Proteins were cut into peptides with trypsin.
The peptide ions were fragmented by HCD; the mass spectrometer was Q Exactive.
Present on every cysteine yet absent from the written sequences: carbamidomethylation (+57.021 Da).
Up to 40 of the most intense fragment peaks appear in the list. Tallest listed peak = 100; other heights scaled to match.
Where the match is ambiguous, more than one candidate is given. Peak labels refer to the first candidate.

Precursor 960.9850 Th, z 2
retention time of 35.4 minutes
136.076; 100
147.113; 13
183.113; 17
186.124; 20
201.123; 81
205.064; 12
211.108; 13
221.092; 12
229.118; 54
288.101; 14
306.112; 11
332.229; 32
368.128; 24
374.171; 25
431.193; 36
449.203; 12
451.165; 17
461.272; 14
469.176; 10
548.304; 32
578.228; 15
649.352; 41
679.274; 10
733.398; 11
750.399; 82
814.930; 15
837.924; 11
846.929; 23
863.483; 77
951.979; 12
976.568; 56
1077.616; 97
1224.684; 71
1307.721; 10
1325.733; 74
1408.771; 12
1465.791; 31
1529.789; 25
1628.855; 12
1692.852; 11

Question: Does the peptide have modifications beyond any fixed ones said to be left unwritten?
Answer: Affirmative: oxidation on M5.

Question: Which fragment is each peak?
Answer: 147.113: y1, 332.229: y3, 461.272: y4, 548.304: y5, 649.352: y6, 750.399: y7, 863.483: y8, 976.568: y9, 1077.616: y10, 1224.684: y11, 1325.733: y12, 1529.789: y14, 1692.852: y15, 846.929: y15(2+), 229.118: b2, 449.203: b4, 1307.721: y12-H2O, 1408.771: y13-CH4SO, 1465.791: y14-CH4SO, 1628.855: y15-CH4SO, 814.930: y15-CH4SO(2+), 837.924: y15-H2O(2+), 211.108: b2-H2O, 374.171: b3-H2O, 431.193: b4-H2O, 578.228: b5-H2O, 679.274: b6-H2O, 201.123: a2, 951.979: precursor-H2O(2+), 186.124: internal GK, 205.064: internal GM[Oxidation], 221.092: internal YG, 288.101: internal GM[Oxidation]T-H2O, 306.112: internal GM[Oxidation]T, 368.128: internal YGM[Oxidation], 469.176: internal YGM[Oxidation]T, 136.076: imm(Y)

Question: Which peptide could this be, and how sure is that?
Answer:
- EVYGM[Oxidation]TFTLLTTSEGKK [0.99]